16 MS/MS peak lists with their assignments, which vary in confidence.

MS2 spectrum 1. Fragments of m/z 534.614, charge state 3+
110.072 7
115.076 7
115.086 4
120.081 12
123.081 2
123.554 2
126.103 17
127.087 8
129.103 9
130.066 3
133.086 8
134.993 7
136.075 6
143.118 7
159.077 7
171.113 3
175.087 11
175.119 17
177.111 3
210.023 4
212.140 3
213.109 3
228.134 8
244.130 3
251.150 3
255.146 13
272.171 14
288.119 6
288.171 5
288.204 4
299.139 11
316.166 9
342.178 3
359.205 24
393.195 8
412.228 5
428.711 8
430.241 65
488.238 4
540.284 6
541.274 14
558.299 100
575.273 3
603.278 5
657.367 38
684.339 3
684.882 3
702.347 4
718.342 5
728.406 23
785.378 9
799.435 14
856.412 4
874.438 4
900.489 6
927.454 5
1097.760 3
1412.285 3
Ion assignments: 175.119 -> y1+ +R, 272.171 -> y2+ +P, 359.205 -> y3+ +S, 430.241 -> y4+ +A, 558.299 -> y5+ +Q, 657.367 -> y6+ +V, 728.406 -> y7+ +A, 799.435 -> y8+ +A, 900.489 -> y9+ +T, 316.166 -> b2+ +LW(+15.99), 603.278 -> b5+ +TGE, 702.347 -> b6+ +V, 874.438 -> b8+ +TA, 255.146 -> y2-NH3+, 342.178 -> y3-NH3+, 412.228 -> y4-H2O+, 540.284 -> y5-H2O+, 541.274 -> y5-NH3+, 684.339 -> b6-H2O+, 785.378 -> b7-H2O+, 856.412 -> b8-H2O+, 927.454 -> b9-H2O+, 288.171 -> a2+, 143.118 -> internal AV-CO, 159.077 -> internal TG, 171.113 -> internal AV, 228.134 -> internal VQ, 244.130 -> internal TAA, 288.119 -> internal TGE
ID: LW(+15.99)TGEVTAAVQASPR
Est. probability: 75%

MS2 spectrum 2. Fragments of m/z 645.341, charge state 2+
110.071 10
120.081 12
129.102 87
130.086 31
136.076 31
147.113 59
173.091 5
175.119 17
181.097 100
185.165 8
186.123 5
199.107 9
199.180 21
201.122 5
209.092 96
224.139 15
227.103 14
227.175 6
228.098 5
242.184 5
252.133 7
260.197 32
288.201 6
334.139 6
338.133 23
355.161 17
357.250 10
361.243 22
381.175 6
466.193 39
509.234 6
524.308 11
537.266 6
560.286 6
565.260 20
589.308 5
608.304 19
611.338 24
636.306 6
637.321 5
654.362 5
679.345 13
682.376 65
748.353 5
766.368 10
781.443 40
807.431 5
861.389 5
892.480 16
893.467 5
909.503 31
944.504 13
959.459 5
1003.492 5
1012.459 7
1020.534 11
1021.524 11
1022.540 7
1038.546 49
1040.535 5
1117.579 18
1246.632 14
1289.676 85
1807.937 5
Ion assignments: 147.113 -> y1+ +K, 260.197 -> y2+ +L, 361.243 -> y3+ +T, 524.308 -> y4+ +Y, 611.338 -> y5+ +S, 682.376 -> y6+ +A, 781.443 -> y7+ +V, 909.503 -> y8+ +Q, 1020.534 -> y9+ +E(-18.01), 1117.579 -> y10+ +P, 173.091 -> b2+ +AT, 381.175 -> b4+ +PE(-18.01), 509.234 -> b5+ +Q, 608.304 -> b6+ +V, 679.345 -> b7+ +A, 766.368 -> b8+ +S, 129.102 -> y1-H2O+, 130.086 -> y1-NH3+, 242.184 -> y2-H2O+, 892.480 -> y8-NH3+, 252.133 -> b3-H2O+, 748.353 -> b8-H2O+, 1012.459 -> b10-H2O+, 1289.676 -> parent+, 136.076 -> immonium Y
ID: ATPE(-18.01)QVASYTLK
Est. probability: 35%
Not ruled out: AT(-18.01)PEQVASYTLK 20%

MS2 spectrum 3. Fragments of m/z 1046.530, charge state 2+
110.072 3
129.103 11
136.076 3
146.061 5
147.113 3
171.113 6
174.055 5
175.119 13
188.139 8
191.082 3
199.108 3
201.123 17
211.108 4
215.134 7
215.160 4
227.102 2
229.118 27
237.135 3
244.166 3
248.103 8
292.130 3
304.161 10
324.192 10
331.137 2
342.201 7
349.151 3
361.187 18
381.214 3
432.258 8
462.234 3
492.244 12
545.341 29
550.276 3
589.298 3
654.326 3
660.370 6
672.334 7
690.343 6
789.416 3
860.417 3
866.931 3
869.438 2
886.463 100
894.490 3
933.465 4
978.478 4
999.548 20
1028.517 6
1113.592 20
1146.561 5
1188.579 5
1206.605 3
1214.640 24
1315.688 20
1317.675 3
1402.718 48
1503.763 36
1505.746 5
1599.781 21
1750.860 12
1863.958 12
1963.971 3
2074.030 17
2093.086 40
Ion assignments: 175.119 -> y1+ +R, 304.161 -> y2+ +E, 432.258 -> y3+ +K, 545.341 -> y4+ +L, 660.370 -> y5+ +D, 789.416 -> y6+ +E, 886.463 -> y7+ +P, 999.548 -> y8+ +L, 1113.592 -> y9+ +N, 1214.640 -> y10+ +T, 1315.688 -> y11+ +T, 1402.718 -> y12+ +S, 1503.763 -> y13+ +T, 1750.860 -> y15+ +GW(+3.99), 1863.958 -> y16+ +L, 229.118 -> b2+ +EV, 342.201 -> b3+ +L, 589.298 -> b5+ +GW(+3.99), 690.343 -> b6+ +T, 1206.605 -> b11+, 869.438 -> y7-NH3+, 866.931 -> y15-H2O++, 211.108 -> b2-H2O+, 324.192 -> b3-H2O+, 381.214 -> b4-H2O+, 672.334 -> b6-H2O+, 860.417 -> b8-H2O+, 1188.579 -> b11-H2O+, 201.123 -> a2+, 171.113 -> internal LG, 199.108 -> internal PE-CO, 227.102 -> internal PE, 248.103 -> internal GW(+3.99), 292.130 -> internal W(+3.99)T, 331.137 -> internal GW(+3.99)T-H2O, 349.151 -> internal GW(+3.99)T, 361.187 -> internal LGW(+3.99), 462.234 -> internal LGW(+3.99)T
ID: EVLGW(+3.99)TSTTNLPEDLKER
Est. probability: 90%

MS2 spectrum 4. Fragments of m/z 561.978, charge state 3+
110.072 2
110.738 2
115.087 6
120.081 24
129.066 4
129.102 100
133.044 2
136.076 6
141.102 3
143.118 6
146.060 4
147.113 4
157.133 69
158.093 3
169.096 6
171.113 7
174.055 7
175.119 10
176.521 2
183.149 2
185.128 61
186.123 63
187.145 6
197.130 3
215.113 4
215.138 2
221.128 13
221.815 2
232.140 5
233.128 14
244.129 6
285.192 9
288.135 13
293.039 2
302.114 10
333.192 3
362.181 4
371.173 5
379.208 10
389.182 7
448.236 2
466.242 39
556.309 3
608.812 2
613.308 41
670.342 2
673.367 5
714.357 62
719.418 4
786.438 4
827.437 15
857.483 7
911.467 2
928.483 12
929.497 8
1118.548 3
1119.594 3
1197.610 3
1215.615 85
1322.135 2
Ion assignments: 175.119 -> y1+ +R, 232.140 -> y2+ +G, 379.208 -> y3+ +F, 466.242 -> y4+ +S, 613.308 -> y5+ +F, 714.357 -> y6+ +T, 827.437 -> y7+ +L, 928.483 -> y8+ +T, 1215.615 -> y10+ +PW(+3.99), 185.128 -> b2+ +LA, 857.483 -> b8+, 158.093 -> y1-NH3+, 215.113 -> y2-NH3+, 362.181 -> y3-NH3+, 911.467 -> y8-NH3+, 1197.610 -> y10-H2O+, 157.133 -> a2+, 143.118 -> internal AV-CO, 171.113 -> internal AV, 186.123 -> internal GK, 187.145 -> internal TL-CO, 197.130 -> internal TL-H2O, 215.138 -> internal TL, 285.192 -> internal VGK, 288.135 -> internal PW(+3.99), 371.173 -> internal PW(+3.99)T-H2O, 389.182 -> internal PW(+3.99)T, 120.081 -> immonium F
ID: LAVGKPW(+3.99)TLTFSFGR
Est. probability: 90%

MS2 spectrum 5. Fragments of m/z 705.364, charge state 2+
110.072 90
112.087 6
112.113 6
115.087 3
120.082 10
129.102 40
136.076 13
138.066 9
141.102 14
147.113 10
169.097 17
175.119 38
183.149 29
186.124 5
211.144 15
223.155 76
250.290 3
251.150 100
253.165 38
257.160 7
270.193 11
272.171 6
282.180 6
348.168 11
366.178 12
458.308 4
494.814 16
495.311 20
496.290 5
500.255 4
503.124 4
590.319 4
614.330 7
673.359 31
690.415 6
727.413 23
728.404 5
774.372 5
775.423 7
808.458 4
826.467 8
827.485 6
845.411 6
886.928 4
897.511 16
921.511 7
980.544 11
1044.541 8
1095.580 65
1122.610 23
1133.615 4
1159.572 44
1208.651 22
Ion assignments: 175.119 -> y1+ +R, 614.330 -> y6+, 727.413 -> y7+ +L, 826.467 -> y8+ +V, 897.511 -> y9+ +A, 1044.541 -> y10+ +M(+15.99), 1159.572 -> y11+ +D, 251.150 -> b2+ +HL, 366.178 -> b3+ +D, 257.160 -> y2-NH3+, 808.458 -> y8-H2O+, 1095.580 -> y11-CH4SO+, 348.168 -> b3-H2O+, 223.155 -> a2+, 673.359 -> parent-CH4SO++, 110.072 -> immonium H, 112.087 -> immonium R-NH3
ID: HLDM(+15.99)AVLD(-18.01)GSVVR
Est. probability: 50%
Not ruled out: HLDM(+15.99)AVLDGS(-18.01)VVR 40%

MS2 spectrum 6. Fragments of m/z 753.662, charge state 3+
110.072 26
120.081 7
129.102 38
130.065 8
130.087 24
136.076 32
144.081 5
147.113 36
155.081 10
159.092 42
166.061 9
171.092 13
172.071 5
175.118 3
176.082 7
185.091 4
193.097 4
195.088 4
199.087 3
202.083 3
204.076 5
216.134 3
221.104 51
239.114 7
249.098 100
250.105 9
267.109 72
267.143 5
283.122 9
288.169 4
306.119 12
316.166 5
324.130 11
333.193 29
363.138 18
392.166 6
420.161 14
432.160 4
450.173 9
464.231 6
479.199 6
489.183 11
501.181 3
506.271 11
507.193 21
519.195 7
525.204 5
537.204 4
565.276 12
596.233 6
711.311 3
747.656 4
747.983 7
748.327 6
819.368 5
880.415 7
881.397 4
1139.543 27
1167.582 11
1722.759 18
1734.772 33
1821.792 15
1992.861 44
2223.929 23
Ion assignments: 147.113 -> y1+ +K, 333.193 -> y2+ +W, 464.231 -> y3+ +M, 565.276 -> y4+ +T, 1722.759 -> y13+, 1992.861 -> y16+ +NS(-18.01)S, 267.109 -> b2+ +EH, 450.173 -> b4+ +NS(-18.01), 537.204 -> b5+ +S, 129.102 -> y1-H2O+, 130.087 -> y1-NH3+, 316.166 -> y2-NH3+, 249.098 -> b2-H2O+, 363.138 -> b3-H2O+, 432.160 -> b4-H2O+, 519.195 -> b5-H2O+, 239.114 -> a2+, 747.656 -> parent-H2O+++, 747.983 -> parent-NH3+++, 155.081 -> internal PG, 185.091 -> internal SP, 596.233 -> internal PGYYD, 110.072 -> immonium H, 136.076 -> immonium Y, 159.092 -> immonium W
ID: EHNS(-18.01)SPGYYDGRYWTMWK
Est. probability: 35%

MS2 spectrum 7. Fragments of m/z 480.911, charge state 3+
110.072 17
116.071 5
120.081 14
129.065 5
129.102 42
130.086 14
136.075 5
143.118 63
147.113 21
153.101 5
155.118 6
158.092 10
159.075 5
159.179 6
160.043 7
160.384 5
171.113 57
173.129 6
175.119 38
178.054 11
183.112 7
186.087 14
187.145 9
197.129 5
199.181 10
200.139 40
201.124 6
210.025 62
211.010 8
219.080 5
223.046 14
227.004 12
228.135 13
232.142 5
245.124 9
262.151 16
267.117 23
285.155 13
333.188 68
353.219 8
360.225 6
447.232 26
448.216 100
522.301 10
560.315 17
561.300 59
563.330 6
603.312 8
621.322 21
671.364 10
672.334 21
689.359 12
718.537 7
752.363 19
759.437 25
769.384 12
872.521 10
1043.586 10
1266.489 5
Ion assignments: 175.119 -> y1+ +R, 262.151 -> y2+ +S, 333.188 -> y3+ +A, 448.216 -> y4+ +N(+0.98), 561.300 -> y5+ +L, 689.359 -> y6+ +Q, 621.322 -> b5+, 752.363 -> b6+ +M, 158.092 -> y1-NH3+, 245.124 -> y2-NH3+, 672.334 -> y6-NH3+, 353.219 -> b3-H2O+, 603.312 -> b5-H2O+, 136.075 -> immonium Y
ID: KIEYSMQLN(+0.98)ASR
Est. probability: 98%

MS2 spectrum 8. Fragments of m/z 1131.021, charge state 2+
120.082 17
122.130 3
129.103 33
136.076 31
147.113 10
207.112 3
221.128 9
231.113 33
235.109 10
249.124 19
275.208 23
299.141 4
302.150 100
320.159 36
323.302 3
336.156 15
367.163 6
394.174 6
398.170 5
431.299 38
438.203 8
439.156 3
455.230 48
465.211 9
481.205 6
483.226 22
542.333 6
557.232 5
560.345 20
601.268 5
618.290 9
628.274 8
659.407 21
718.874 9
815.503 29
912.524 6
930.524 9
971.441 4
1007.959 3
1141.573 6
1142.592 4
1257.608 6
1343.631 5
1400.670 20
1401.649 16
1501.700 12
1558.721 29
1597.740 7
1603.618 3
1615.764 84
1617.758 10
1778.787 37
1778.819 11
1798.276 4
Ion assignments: 147.113 -> y1+ +K, 275.208 -> y2+ +K, 431.299 -> y4+ +GV, 560.345 -> y5+ +E, 659.407 -> y6+ +V, 815.503 -> y8+ +GV, 930.524 -> y9+ +D, 1141.573 -> y12+ +GGD(-18.01), 1343.631 -> y14+ +SD, 1400.670 -> y15+ +G, 1501.700 -> y16+ +T, 1558.721 -> y17+ +G, 1615.764 -> y18+ +G, 1778.819 -> y19+ +Y, 971.441 -> y20++ +Y, 249.124 -> b2+ +FT, 320.159 -> b3+ +A, 483.226 -> b4+ +Y, 129.103 -> y1-H2O+, 542.333 -> y5-H2O+, 912.524 -> y9-H2O+, 1597.740 -> y18-H2O+, 231.113 -> b2-H2O+, 302.150 -> b3-H2O+, 465.211 -> b4-H2O+, 628.274 -> b5-H2O+, 221.128 -> a2+, 455.230 -> a4+, 207.112 -> internal AY-CO, 235.109 -> internal AY, 336.156 -> internal TAY, 398.170 -> internal AYY, 120.082 -> immonium F, 136.076 -> immonium Y
ID: FTAYYGGTGSDGGD(-18.01)DGVVEGVKK
Est. probability: 60%
Not ruled out: FTAYYGGTGS(-18.01)DGGDDGVVEGVKK 10%; FTAYYGGTGSD(-18.01)GGDDGVVEGVKK 10%; FTAYYGGTGSDGGDD(-18.01)GVVEGVKK 10%

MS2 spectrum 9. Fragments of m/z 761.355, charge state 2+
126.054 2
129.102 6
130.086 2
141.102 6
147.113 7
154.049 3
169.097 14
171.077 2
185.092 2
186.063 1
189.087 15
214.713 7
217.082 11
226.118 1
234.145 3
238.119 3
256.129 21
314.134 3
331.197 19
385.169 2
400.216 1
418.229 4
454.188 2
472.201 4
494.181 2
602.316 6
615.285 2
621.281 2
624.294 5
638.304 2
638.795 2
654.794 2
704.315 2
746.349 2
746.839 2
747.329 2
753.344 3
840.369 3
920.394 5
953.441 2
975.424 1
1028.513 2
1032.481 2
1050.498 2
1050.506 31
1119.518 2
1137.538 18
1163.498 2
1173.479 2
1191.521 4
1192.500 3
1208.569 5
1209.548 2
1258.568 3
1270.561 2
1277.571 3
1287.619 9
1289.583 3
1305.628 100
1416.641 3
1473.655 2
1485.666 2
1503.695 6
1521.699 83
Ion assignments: 147.113 -> y1+ +K, 234.145 -> y2+ +S, 331.197 -> y3+ +P, 418.229 -> y4+ +S, 602.316 -> y6+ +PS, 753.344 -> y7+ +E(+21.98), 840.369 -> y8+ +S, 1050.506 -> y10+ +PI, 1137.538 -> y11+ +S, 1208.569 -> y12+ +A, 1305.628 -> y13+ +P, 217.082 -> b2+ +SE, 314.134 -> b3+ +P, 385.169 -> b4+ +A, 472.201 -> b5+ +S, 920.394 -> b9+, 1191.521 -> b12+ +PSS, 129.102 -> y1-H2O+, 130.086 -> y1-NH3+, 400.216 -> y4-H2O+, 1119.518 -> y11-H2O+, 1287.619 -> y13-H2O+, 454.188 -> b5-H2O+, 1270.561 -> b13-H2O+, 189.087 -> a2+, 1521.699 -> parent+, 141.102 -> internal PA-CO, 169.097 -> internal PA, 185.092 -> internal SP, 238.119 -> internal PAS-H2O, 256.129 -> internal PAS
ID: SEPASPISEPSSPSK + a sodium ion in place of a proton (+21.982 Da) (site open)
Est. probability: 90%

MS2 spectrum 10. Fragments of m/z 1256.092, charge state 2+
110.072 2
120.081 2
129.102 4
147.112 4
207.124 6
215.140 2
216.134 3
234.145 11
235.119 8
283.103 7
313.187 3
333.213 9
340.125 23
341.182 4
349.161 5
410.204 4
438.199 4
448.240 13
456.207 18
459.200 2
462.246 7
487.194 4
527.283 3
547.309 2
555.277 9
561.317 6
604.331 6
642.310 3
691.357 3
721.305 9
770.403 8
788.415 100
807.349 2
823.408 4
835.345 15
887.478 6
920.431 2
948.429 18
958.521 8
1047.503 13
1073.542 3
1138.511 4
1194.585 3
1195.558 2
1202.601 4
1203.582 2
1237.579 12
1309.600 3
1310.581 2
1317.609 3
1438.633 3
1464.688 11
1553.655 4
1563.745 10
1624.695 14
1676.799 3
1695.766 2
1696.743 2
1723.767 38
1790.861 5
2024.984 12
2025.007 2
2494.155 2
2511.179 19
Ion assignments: 147.112 -> y1+ +K, 234.145 -> y2+ +S, 333.213 -> y3+ +V, 448.240 -> y4+ +D, 547.309 -> y5+ +V, 604.331 -> y6+ +G, 691.357 -> y7+ +S, 788.415 -> y8+ +P, 887.478 -> y9+ +V, 958.521 -> y10+ +A, 1073.542 -> y11+ +D, 1202.601 -> y12+ +E, 1317.609 -> y13+ +D, 1464.688 -> y14+ +F, 1563.745 -> y15+ +V, 1790.861 -> y17+ +NI, 2024.984 -> y19+ +PH, 283.103 -> b3+ +N(-17.03)NA, 340.125 -> b4+ +G, 487.194 -> b5+ +F, 721.305 -> b7+ +PH, 835.345 -> b8+ +N, 948.429 -> b9+ +I, 1047.503 -> b10+ +V, 1194.585 -> b11+ +F, 1309.600 -> b12+ +D, 1438.633 -> b13+ +E, 1553.655 -> b14+ +D, 1624.695 -> b15+ +A, 1723.767 -> b16+ +V, 129.102 -> y1-H2O+, 216.134 -> y2-H2O+, 770.403 -> y8-H2O+, 459.200 -> a5+, 807.349 -> a8+, 920.431 -> a9+, 1695.766 -> a16+, 2511.179 -> parent+, 207.124 -> internal PH-CO, 235.119 -> internal PH, 341.182 -> internal VPSG, 349.161 -> internal PHN, 456.207 -> internal PSGVD, 462.246 -> internal PHNI, 555.277 -> internal PSGVDV, 561.317 -> internal PHNIV, 110.072 -> immonium H, 120.081 -> immonium F
ID: N(-17.03)NAGFPHNIVFDEDAVPSGVDVSK
Est. probability: 35%
Not ruled out: NN(-17.03)AGFPHNIVFDEDAVPSGVDVSK 35%

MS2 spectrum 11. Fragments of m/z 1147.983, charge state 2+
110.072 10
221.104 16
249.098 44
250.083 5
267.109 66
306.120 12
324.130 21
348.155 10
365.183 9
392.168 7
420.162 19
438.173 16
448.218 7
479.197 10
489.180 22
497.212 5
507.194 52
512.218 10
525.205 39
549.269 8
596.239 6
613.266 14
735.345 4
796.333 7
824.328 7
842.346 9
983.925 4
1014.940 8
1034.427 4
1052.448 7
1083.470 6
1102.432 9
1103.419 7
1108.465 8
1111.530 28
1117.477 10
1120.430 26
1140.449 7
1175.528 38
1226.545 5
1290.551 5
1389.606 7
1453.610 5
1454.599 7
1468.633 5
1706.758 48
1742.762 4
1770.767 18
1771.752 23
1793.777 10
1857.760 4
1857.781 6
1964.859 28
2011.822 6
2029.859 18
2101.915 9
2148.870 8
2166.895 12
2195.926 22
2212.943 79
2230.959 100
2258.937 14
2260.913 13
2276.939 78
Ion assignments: 365.183 -> y2+ +W(+31.99)K, 512.218 -> y3+ +M(+15.99), 613.266 -> y4+ +T, 1175.528 -> y8+, 1290.551 -> y9+ +D, 1453.610 -> y10+ +Y, 1770.767 -> y13+ +PGY, 1857.781 -> y14+ +S, 1014.940 -> y16++ +GN, 1083.470 -> y17++ +H, 267.109 -> b2+ +EH, 324.130 -> b3+ +G, 438.173 -> b4+ +N, 525.205 -> b5+ +S, 842.346 -> b8+ +PGY, 1120.430 -> b10+ +YD, 2148.870 -> b17+, 348.155 -> y2-NH3+, 448.218 -> y3-CH4SO+, 549.269 -> y4-CH4SO+, 596.239 -> y4-NH3+, 735.345 -> y5-CH4SO+, 1111.530 -> y8-CH4SO+, 1706.758 -> y13-CH4SO+, 1964.859 -> y16-CH4SO+, 2011.822 -> y16-NH3+, 2101.915 -> y17-CH4SO+, 249.098 -> b2-H2O+, 306.120 -> b3-H2O+, 420.162 -> b4-H2O+, 507.194 -> b5-H2O+, 824.328 -> b8-H2O+, 1102.432 -> b10-H2O+, 1103.419 -> b10-NH3+, 497.212 -> a5+, 110.072 -> immonium H
ID: EHGNSPGYYDGRYWTM(+15.99)W(+31.99)K
Est. probability: 90%

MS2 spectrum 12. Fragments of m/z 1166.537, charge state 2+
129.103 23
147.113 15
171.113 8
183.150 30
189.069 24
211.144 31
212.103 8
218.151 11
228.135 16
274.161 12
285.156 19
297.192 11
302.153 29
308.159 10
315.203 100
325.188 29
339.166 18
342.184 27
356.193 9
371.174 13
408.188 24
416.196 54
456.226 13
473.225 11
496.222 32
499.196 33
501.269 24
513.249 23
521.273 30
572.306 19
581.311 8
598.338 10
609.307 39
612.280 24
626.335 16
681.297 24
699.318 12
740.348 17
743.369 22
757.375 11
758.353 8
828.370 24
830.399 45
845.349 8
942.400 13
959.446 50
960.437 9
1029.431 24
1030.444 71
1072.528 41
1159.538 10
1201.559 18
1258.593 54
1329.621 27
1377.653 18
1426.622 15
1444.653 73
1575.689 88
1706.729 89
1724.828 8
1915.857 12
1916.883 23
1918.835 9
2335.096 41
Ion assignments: 147.113 -> y1+ +K, 218.151 -> y2+ +A, 315.203 -> y3+ +P, 501.269 -> y5+ +GE, 572.306 -> y6+ +A, 743.369 -> y8+ +GN, 830.399 -> y9+ +S, 959.446 -> y10+ +E, 1072.528 -> y11+ +L, 1201.559 -> y12+ +E, 1258.593 -> y13+ +G, 1329.621 -> y14+ +A, 1444.653 -> y15+ +S(+27.99), 1575.689 -> y16+ +M, 1706.729 -> y17+ +M, 1916.883 -> y19+ +PI, 189.069 -> b2+ +MG, 302.153 -> b3+ +I, 416.196 -> b4+ +N, 513.249 -> b5+ +P, 626.335 -> b6+ +I, 757.375 -> b7+ +M, 129.103 -> y1-H2O+, 297.192 -> y3-H2O+, 845.349 -> y17-NH3++, 496.222 -> b5-NH3+, 609.307 -> b6-NH3+, 740.348 -> b7-NH3+, 274.161 -> a3+, 598.338 -> a6+, 171.113 -> internal GI, 183.150 -> internal PI-CO, 211.144 -> internal PI, 212.103 -> internal NP, 228.135 -> internal IN, 285.156 -> internal GIN, 325.188 -> internal INP, 342.184 -> internal PIM, 456.226 -> internal NPIM, 473.225 -> internal PIMM
ID: MGINPIMMS(+27.99)AGELESGNAGEPAK
Est. probability: 90%

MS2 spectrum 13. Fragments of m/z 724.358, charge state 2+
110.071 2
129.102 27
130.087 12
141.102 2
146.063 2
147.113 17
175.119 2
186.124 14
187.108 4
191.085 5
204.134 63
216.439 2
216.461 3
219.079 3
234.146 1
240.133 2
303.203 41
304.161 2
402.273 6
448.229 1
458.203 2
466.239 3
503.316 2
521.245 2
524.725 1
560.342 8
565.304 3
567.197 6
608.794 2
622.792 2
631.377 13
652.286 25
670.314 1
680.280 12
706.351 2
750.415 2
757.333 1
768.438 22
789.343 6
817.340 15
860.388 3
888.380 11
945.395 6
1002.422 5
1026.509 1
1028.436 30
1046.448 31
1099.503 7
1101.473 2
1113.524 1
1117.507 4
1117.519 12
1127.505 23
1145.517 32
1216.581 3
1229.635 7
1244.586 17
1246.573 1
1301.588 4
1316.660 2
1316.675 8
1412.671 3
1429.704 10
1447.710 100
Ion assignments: 147.113 -> y1+ +K, 204.134 -> y2+ +G, 303.203 -> y3+ +V, 402.273 -> y4+ +V, 503.316 -> y5+ +T, 560.342 -> y6+ +G, 631.377 -> y7+ +A, 768.438 -> y8+ +H, 1229.635 -> y13+, 1316.675 -> y14+ +S, 219.079 -> b2+ +MS, 567.197 -> b6+, 680.280 -> b7+ +I, 817.340 -> b8+ +H, 888.380 -> b9+ +A, 945.395 -> b10+ +G, 1046.448 -> b11+ +T, 1145.517 -> b12+ +V, 1244.586 -> b13+ +V, 622.792 -> b13++, 1301.588 -> b14+ +G, 129.102 -> y1-H2O+, 130.087 -> y1-NH3+, 186.124 -> y2-H2O+, 187.108 -> y2-NH3+, 1028.436 -> b11-H2O+, 1127.505 -> b12-H2O+, 191.085 -> a2+, 652.286 -> a7+, 789.343 -> a8+, 860.388 -> a9+, 1117.519 -> a12+, 1216.581 -> a13+, 1447.710 -> parent+, 110.071 -> immonium H
ID: MSGGD(-18.01)HIHAGTVVGK
Est. probability: 85%

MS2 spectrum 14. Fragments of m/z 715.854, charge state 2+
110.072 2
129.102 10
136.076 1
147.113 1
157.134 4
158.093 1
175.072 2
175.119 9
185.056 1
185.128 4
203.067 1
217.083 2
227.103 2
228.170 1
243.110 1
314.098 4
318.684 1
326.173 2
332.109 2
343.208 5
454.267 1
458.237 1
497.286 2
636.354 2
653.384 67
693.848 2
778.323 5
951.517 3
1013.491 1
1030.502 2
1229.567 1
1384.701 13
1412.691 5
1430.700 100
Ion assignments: 175.119 -> y1+ +R, 343.208 -> y3+ +PA, 653.384 -> y6+ +GPR, 458.237 -> y8++ +FD, 1030.502 -> y9+ +S(+27.99), 185.128 -> b2+ +IA, 778.323 -> b7+, 158.093 -> y1-NH3+, 636.354 -> y6-NH3+, 318.684 -> y6-NH3++, 157.134 -> a2+, 1430.700 -> parent+, 314.098 -> internal SES(+27.99)-H2O, 332.109 -> internal SES(+27.99)
ID: IASES(+27.99)FDGPRPAR
Est. probability: 90%

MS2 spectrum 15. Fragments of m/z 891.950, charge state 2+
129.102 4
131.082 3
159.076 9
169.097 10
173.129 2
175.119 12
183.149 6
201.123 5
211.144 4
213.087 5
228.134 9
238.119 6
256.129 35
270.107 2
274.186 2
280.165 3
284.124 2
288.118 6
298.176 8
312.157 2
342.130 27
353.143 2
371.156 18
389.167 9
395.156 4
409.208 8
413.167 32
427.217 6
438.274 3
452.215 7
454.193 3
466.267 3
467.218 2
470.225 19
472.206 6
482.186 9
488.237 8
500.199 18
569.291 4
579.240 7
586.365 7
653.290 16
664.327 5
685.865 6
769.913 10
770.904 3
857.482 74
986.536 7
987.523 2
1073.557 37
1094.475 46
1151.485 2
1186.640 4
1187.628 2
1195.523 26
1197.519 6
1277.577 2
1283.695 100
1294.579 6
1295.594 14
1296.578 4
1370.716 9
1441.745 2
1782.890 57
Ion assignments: 175.119 -> y1+ +R, 274.186 -> y2+ +V, 586.365 -> y5+ +PSK, 857.482 -> y8+ +PSS, 986.536 -> y9+ +E, 1073.557 -> y10+ +S, 1186.640 -> y11+ +I, 1283.695 -> y12+ +P, 1370.716 -> y13+ +S, 685.865 -> y13++, 1441.745 -> y14+ +A, 769.913 -> y15++ +P, 342.130 -> b3+ +S(+27.99)EP, 413.167 -> b4+ +A, 500.199 -> b5+ +S, 1197.519 -> b12+, 1294.579 -> b13+ +P, 395.156 -> b4-H2O+, 482.186 -> b5-H2O+, 579.240 -> b6-H2O+, 472.206 -> a5+, 1782.890 -> parent+, 131.082 -> internal AS-CO, 159.076 -> internal AS, 169.097 -> internal PA, 173.129 -> internal IS-CO, 183.149 -> internal PI-CO, 201.123 -> internal IS, 211.144 -> internal PI, 238.119 -> internal PAS-H2O, 256.129 -> internal PAS, 280.165 -> internal SPI-H2O, 298.176 -> internal SPI, 427.217 -> internal PISE, 466.267 -> internal PASPI
ID: S(+27.99)EPASPISEPSSPSKVR
Est. probability: 65%
Not ruled out: (+27.99)-SEPASPISEPSSPSKVR 25%

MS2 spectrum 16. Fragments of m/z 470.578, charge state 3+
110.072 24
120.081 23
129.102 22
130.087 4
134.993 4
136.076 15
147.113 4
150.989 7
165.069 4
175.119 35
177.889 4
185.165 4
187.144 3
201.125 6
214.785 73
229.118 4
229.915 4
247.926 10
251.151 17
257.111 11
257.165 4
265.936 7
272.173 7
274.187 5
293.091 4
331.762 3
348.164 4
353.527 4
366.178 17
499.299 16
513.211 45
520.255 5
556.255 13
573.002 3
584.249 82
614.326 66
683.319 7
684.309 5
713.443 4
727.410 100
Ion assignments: 175.119 -> y1+ +R, 274.187 -> y2+ +V, 499.299 -> y5+ +GS(-18.01)V, 614.326 -> y6+ +D, 727.410 -> y7+ +L, 251.151 -> b2+ +HL, 366.178 -> b3+ +D, 513.211 -> b4+ +M(+15.99), 257.111 -> b4++, 584.249 -> b5+ +A, 683.319 -> b6+ +V, 348.164 -> b3-H2O+, 520.255 -> b5-CH4SO+, 556.255 -> a5+, 201.125 -> internal LD-CO, 229.118 -> internal LD, 110.072 -> immonium H
ID: HLDM(+15.99)AVLDGS(-18.01)VVR
Est. probability: 85%

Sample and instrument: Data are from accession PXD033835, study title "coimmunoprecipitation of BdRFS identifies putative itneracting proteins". organism=Brachypodium distachyon. The enzyme used for digestion was trypsin. Spectra from Q Exactive HF. The peak lists were processed by MaxQuant, which moves fragments of known charge to their 1+ m/z.